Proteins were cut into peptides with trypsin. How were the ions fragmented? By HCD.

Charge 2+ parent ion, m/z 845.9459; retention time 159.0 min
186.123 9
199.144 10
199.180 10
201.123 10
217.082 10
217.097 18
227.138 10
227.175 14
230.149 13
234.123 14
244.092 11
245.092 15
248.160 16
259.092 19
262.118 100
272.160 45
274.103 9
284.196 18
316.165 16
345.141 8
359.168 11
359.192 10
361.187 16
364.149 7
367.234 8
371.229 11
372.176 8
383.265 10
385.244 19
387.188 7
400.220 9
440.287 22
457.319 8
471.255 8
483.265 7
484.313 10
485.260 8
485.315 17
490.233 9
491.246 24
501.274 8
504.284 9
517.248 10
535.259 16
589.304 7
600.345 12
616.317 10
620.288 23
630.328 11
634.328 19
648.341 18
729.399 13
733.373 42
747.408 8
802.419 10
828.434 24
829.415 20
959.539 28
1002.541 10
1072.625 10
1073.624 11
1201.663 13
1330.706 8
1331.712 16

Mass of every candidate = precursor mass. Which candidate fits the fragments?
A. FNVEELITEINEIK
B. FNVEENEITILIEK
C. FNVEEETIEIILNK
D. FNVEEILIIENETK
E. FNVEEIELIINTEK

D
The b and y ions that match come to 7 for A, 6 for B, 6 for C, 11 for D and 8 for E.

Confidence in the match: confident, 99%
Fragment ions:
248.16 → y2
491.25 → y4
620.29 → y5
733.37 → y6
959.54 → y8
1072.63 → y9
1201.66 → y10
1330.71 → y11
262.12 → b2
361.19 → b3
490.23 → b4
230.15 → y2-H2O
359.19 → y3-H2O
245.09 → b2-NH3
234.12 → a2
199.18 → int(IL-CO)
227.18 → int(IL)
244.09 → int(EN)
259.09 → int(EE)
345.14 → int(NET)
372.18 → int(EEI)
485.26 → int(EEIL)
1073.62 → y9 13C